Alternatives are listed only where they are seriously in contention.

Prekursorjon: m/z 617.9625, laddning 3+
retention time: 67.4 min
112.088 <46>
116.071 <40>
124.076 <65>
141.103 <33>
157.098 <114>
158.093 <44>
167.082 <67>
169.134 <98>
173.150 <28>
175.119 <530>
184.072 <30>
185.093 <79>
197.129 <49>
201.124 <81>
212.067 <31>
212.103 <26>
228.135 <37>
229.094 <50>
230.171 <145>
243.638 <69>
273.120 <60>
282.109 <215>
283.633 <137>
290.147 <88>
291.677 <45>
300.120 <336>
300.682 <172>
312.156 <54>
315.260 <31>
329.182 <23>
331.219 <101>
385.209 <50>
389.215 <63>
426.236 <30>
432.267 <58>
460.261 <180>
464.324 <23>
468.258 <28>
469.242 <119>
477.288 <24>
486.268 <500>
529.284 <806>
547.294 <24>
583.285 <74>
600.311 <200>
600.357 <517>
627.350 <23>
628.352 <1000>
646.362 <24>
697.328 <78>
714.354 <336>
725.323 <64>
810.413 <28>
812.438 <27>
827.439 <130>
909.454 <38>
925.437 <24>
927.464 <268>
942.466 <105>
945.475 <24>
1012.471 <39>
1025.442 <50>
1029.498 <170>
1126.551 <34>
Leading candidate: (tmt)-TES(ph)VPSDINNPVDR, 0.99
Chemical formula: C71[13C]4H124N20[15N]O31P
Error: +2.3 ppm
Bonds covered: 12 of 13
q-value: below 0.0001
Order taken from the database: S3-V4
Peak identities:
| m/z | ion |
|---|---|
| 175.119 | y1 |
| 290.147 | y2 |
| 389.215 | y3 |
| 486.268 | y4 |
| 243.638 | y4(2+) |
| 600.311 | y5 |
| 714.354 | y6 |
| 827.439 | y7 |
| 942.466 | y8 |
| 1029.498 | y9 |
| 1126.551 | y10 |
| 331.219 | b1 |
| 460.261 | b2 |
| 1025.442 | b7 |
| 158.093 | y1-NH3 |
| 273.120 | y2-NH3 |
| 468.258 | y4-H2O |
| 469.242 | y4-NH3 |
| 583.285 | y5-NH3 |
| 697.328 | y6-NH3 |
| 810.413 | y7-NH3 |
| 925.437 | y8-NH3 |
| 1012.471 | y9-NH3 |
| 529.284 | b3-H3PO4 |
| 628.352 | b4-H3PO4 |
| 812.438 | b6-H3PO4 |
| 927.464 | b7-H3PO4 |
| 432.267 | a2 |
| 157.098 | PS-CO internal |
| 167.082 | PS-H2O internal |
| 169.134 | VP-CO internal |
| 185.093 | PS internal |
| 197.129 | VP internal |
| 212.103 | NP internal |
| 228.135 | IN internal |
| 229.094 | NN internal |
| 282.109 | PSD-H2O internal |
| 300.120 | PSD internal |
| 312.156 | PVD internal |
| 112.088 | R-NH3 immonium |
| 230.171 | tag ion |

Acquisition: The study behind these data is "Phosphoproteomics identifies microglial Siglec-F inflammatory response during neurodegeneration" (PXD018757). Species: Mus musculus. Conditions of this sample: method: TMT labelled, phosphopeptide enrichment, LC-MS/MS. The protease used was trypsin. Fragmentation = HCD.